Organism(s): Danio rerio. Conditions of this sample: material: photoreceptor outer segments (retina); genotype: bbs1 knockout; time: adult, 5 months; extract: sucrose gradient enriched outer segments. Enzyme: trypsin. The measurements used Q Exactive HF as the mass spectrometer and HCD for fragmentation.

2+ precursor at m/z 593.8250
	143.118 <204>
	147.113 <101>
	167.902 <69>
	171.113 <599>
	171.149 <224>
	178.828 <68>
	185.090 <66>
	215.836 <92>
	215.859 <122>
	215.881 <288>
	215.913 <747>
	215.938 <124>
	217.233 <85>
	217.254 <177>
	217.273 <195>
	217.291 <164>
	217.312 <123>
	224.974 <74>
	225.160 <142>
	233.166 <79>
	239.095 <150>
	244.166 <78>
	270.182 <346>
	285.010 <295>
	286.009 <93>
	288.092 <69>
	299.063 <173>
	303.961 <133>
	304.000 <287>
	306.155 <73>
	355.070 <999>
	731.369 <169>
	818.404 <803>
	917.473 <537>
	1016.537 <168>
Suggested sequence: VAVVSENNAGVK
Certainty: 90%
Theoretical neutral mass: 1185.6354 Da
Mass error: +0.1 ppm
Cleavages seen: 5 of 11
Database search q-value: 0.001
Protein match: Microtubule-associated protein 6 homolog isoform X1 (map6a, E7F624)
Measured neutral mass: 1185.635 Da
Fragment assignments: 143.118 (a2), 147.113 (y1), 171.113 (b2), 270.182 (b3), 731.369 (y7), 818.404 (y8), 917.473 (y9), 1016.537 (y10)